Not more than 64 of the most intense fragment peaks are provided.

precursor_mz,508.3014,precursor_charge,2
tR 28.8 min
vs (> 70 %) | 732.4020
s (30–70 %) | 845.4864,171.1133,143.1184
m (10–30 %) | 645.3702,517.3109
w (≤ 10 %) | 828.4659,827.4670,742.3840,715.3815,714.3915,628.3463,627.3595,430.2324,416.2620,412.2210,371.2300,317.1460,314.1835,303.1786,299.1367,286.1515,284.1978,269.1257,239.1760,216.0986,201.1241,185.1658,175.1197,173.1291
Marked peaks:
143.1184  a(2)
171.1133  b(2)
173.1291  int IS-28
175.1197  y(1)
201.1241  int IS
216.0986  int SQ
284.1978  b(3)
286.1515  y(2)-17
299.1367  int SQT-18
303.1786  y(2)
314.1835  y(5)-18^2
317.1460  int SQT
371.2300  b(4)
416.2620  y(3)
430.2324  int ISQT
517.3109  y(4)
627.3595  y(5)-18
628.3463  y(5)-17
645.3702  y(5)
714.3915  y(6)-18
715.3815  y(6)-17
732.4020  y(6)
828.4659  y(7)-17
845.4864  y(7)
ID: AVISQTLQR, probability 0.99
Modified residues: none; Calculated mass: 1014.5822 Da; Error: +6.0 ppm; Explained intensity: 96%; Bonds covered: 7 of 8; Taxon: Homo sapiens; Measured neutral mass: 1014.588 Da; Residues the ladder does not order: A1-V2

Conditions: Species of origin: Homo sapiens. The proteins were cleaved with trypsin. The method of fragmentation was HCD.